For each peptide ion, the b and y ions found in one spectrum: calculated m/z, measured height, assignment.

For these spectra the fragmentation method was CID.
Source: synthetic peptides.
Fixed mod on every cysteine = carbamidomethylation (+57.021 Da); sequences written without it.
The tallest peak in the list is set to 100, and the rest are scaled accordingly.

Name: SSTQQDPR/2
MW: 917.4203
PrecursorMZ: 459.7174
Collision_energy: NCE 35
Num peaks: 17
175.071 4 b2
175.119 4 y1
258.132 3 y4(2+)
272.172 100 y2
276.119 2 b3
322.162 1 y5(2+)
372.685 15 y6(2+)
387.199 6 y3
404.178 4 b4
416.201 3 y7(2+)
515.257 12 y4
532.236 4 b5
643.316 7 y5
647.263 53 b6
744.316 5 b7
744.363 5 y6
831.396 1 y7

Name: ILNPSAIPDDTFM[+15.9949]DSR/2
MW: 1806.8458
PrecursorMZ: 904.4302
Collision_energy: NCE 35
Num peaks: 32
262.151 1 y2
341.218 3 b3
377.178 1 y3
438.271 1 b4
501.695 2 y8(2+)
524.213 2 y4
525.303 1 b5
596.340 11 b6
606.764 1 y10(2+)
642.282 1 y11(2+)
671.282 1 y5
709.424 26 b7
734.325 24 y13(2+)
772.329 5 y6
791.346 16 y14(2+)
806.477 1 b8
847.888 4 y15(2+)
887.356 5 y7
921.504 1 b9
1002.383 1 y8
1036.531 2 b10
1099.436 100 y9
1137.579 1 b11
1212.520 14 y10
1283.557 4 y11
1284.647 2 b12
1370.589 1 y12
1431.682 1 b13
1467.642 9 y13
1546.709 1 b14
1581.685 1 y14
1633.741 1 b15

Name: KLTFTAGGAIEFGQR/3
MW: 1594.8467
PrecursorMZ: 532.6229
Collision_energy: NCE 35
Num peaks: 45
152.092 1 y2(2+)
172.121 1 b3(2+)
175.119 5 y1
180.603 1 y3(2+)
242.186 2 b2
245.655 1 b4(2+)
254.137 8 y4(2+)
303.178 9 y2
318.659 10 y5(2+)
343.234 8 b3
360.199 49 y3
360.208 49 b7(2+)
375.201 45 y6(2+)
388.719 4 b8(2+)
410.719 11 y7(2+)
424.237 24 b9(2+)
439.230 3 y8(2+)
467.741 7 y9(2+)
480.779 52 b10(2+)
490.302 9 b4
503.259 4 y10(2+)
507.267 71 y4
545.301 36 b11(2+)
553.783 2 y11(2+)
591.350 6 b5
618.835 30 b12(2+)
627.317 3 y12(2+)
636.310 100 y5
647.346 21 b13(2+)
662.387 7 b6
677.841 5 y13(2+)
711.375 16 b14(2+)
719.409 6 b7
734.383 3 y14(2+)
749.394 22 y6
776.430 9 b8
820.431 1 y7
847.467 62 b9
877.453 1 y8
934.474 1 y9
960.551 15 b10
1005.511 1 y10
1089.594 5 b11
1106.559 1 y11
1293.684 1 b13